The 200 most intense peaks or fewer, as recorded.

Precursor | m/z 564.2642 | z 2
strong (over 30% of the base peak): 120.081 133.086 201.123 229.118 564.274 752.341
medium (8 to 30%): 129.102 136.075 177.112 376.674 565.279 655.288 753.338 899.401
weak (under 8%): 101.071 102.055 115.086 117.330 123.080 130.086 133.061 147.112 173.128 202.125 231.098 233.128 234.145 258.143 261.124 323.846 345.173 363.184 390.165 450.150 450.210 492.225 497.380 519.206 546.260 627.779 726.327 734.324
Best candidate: DLFPYEESK - near certain
Molecular formula: C52H74N10O18 | Precursor mass error: -3.9 ppm | Bond coverage: 7 of 8 | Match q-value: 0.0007 | Protein: Hepatoma-derived growth factor (HDGF, P51858) | Residues: 62-70 | Taxon: Homo sapiens | Measured neutral mass: 1126.514 Da
Peaks accounted for: 147.11 (y1 +K); 234.15 (y2 +S); 363.18 (y3 +E); 492.23 (y4 +E); 655.29 (y5 +Y); 752.34 (y6 +P); 376.67 (y6^2+); 899.40 (y7 +F); 450.21 (y7^2+); 229.12 (b2 +DL); 129.10 (y1-18); 130.09 (y1-17); 345.17 (y3-18); 734.32 (y6-18); 201.12 (a2); 233.13 (internal PY-28); 261.12 (internal PY); 390.17 (internal PYE); 519.21 (internal PYEE); 102.06 (imm E); 120.08 (imm F); 136.08 (imm Y); 202.13 (a2 M+1); 753.34 (y6 M+1)

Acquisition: The sample was taken from Homo sapiens. Recorded for this sample: material: cells; extract: acid-soluble proteins (perchloric acid); strain: UL3 (osteosarcoma); genotype: wild type (parental). The enzyme used for digestion was trypsin. The measurements used Q Exactive as the mass spectrometer and HCD for fragmentation.